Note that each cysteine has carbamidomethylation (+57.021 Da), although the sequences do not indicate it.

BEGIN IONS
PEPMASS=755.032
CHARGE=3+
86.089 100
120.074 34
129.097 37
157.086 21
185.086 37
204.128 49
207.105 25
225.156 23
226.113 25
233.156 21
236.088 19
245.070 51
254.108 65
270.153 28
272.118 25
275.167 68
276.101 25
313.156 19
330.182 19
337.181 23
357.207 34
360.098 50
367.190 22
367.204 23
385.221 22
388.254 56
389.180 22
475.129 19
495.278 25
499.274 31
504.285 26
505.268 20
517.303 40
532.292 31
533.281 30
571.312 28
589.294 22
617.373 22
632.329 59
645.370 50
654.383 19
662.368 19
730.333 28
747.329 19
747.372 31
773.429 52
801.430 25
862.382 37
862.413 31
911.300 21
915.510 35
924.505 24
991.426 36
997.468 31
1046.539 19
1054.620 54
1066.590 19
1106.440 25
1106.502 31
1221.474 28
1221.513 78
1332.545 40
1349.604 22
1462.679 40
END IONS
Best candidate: GVIPSSLFLQDDEDDDELAGK, 90%
Formula: C97H151N23O39 | Explained intensity: 19% | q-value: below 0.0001 | Organism: Homo sapiens | Precursor neutral mass: 2262.074 Da
Peak labels: y3 at 275.167 | y4 at 388.254 | y5 at 517.303 | y6 at 632.329 | y8 at 862.382 | y9 at 991.426 | y10 at 1106.440 | y11 at 1221.474 | b7 at 654.383 | y7-NH3 at 730.333

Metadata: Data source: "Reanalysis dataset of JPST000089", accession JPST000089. The sample is from Homo sapiens. Fibroblast protein digest analysed without prefractionation on a 2 m monolithic silica C18 capillary column, TripleTOF 5600; searched with ProteinPilot, X!Tandem and Comet against UniProt/Swiss-Prot human, 1% FDR by target-decoy. Sample details: strain: TIG-120; material: dermal fibroblast cells. For digestion, trypsin was used. Acquired on TripleTOF 5600.